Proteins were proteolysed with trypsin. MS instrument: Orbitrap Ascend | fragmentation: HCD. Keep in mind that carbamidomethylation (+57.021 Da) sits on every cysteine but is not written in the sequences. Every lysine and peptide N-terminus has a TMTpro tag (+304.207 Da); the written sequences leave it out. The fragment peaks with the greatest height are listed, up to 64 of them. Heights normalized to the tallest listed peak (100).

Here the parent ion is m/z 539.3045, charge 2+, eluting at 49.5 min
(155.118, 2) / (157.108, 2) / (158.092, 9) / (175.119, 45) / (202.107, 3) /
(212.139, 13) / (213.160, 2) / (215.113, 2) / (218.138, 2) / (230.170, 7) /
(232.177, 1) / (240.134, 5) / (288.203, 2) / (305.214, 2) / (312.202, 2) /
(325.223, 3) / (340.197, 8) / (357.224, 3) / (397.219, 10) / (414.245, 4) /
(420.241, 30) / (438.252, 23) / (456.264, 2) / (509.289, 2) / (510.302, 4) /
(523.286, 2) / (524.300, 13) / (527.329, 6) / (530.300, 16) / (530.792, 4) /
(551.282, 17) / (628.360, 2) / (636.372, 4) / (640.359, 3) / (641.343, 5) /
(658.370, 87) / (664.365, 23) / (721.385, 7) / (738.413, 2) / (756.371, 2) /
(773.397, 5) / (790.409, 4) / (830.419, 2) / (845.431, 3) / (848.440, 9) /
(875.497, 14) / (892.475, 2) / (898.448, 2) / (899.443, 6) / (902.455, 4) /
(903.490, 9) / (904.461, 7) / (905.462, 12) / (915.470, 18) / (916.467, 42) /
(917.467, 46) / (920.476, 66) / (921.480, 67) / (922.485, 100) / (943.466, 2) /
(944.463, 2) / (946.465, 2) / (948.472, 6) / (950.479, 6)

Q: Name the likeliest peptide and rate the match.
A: DMLGS(-h2o)LR
Estimated probability: 90%

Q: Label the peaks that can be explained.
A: 658.370 y6, 175.119 y1, 420.241 b1, 664.365 b3, 551.282 b2, 530.300 precursor-H2O++, 875.497 a6, 397.219 y4-NH3, 903.490 b6, 158.092 y1-NH3, 340.197 y3-NH3, 721.385 b4, 527.329 y5, 641.343 y6-NH3, 240.134 int. LGS(-h2o), 414.245 y4, 636.372 a3, 790.409 b5, 530.792 precursor-NH3++, 510.302 y5-NH3, 357.224 y3, 640.359 y6-H2O, 523.286 a2, 288.203 y2, 305.214 whole tag, 157.108 y1-H2O

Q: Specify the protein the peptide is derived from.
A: Cdc42 effector protein 4 (CDC42EP4, Q9H3Q1), residues 101 to 107.

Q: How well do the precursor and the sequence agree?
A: Expected m/z 539.3059; deviation -2.6 ppm.

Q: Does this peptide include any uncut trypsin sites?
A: No missed cleavages.

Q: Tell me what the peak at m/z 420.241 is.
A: That peak, m/z 420.241, is b1: the first residue (D), charge 1+.